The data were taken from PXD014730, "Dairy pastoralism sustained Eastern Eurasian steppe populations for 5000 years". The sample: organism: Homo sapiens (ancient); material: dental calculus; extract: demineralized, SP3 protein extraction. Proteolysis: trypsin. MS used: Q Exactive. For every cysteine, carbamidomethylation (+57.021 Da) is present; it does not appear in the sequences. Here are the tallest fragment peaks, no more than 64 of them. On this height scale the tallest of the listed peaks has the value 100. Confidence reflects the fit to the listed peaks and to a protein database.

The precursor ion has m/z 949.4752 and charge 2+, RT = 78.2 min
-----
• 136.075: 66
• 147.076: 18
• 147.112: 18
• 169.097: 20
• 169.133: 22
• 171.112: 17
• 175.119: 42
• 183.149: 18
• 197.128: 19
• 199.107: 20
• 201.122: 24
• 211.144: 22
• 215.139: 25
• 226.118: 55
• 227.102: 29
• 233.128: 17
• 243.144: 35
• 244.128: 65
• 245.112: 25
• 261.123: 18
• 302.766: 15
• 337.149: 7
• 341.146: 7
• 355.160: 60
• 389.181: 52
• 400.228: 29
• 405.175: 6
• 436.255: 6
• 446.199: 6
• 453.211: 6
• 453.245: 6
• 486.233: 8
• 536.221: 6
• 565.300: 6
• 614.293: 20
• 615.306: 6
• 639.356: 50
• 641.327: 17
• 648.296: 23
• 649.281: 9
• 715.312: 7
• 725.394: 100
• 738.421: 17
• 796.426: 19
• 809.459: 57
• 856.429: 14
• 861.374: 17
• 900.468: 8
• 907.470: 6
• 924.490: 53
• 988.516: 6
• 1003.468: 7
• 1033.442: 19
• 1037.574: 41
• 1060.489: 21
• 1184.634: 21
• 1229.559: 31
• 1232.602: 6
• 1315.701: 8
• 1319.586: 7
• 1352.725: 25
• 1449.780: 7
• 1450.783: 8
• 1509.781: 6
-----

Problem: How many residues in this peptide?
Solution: The peptide is 19 residues long.

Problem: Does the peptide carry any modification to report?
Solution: Affirmative: deamidation on N4.

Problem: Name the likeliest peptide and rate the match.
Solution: EGFN(+0.98)PPAFLDAVPAAPAGR 0.95

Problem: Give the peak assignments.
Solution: y1 175.119 | y4 400.228 | y7 639.356 | y8 738.421 | y9 809.459 | y10 924.490 | y11 1037.574 | y12 1184.634 | y14 1352.725 | y15 1449.780 | y15++ 725.394 | y17++ 856.429 | b8 861.374 | y10-NH3 907.470 | internal-PAG 226.118 | internal-PPAFLD 641.327 | y15 iso1 1450.783

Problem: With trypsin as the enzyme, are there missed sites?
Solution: Zero.

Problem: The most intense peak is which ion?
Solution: The peak at m/z 725.394 belongs to y15++, i.e. the last 15 residues (PPAFLDAVPAAPAGR), charge 2+.

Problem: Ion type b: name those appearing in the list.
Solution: b8.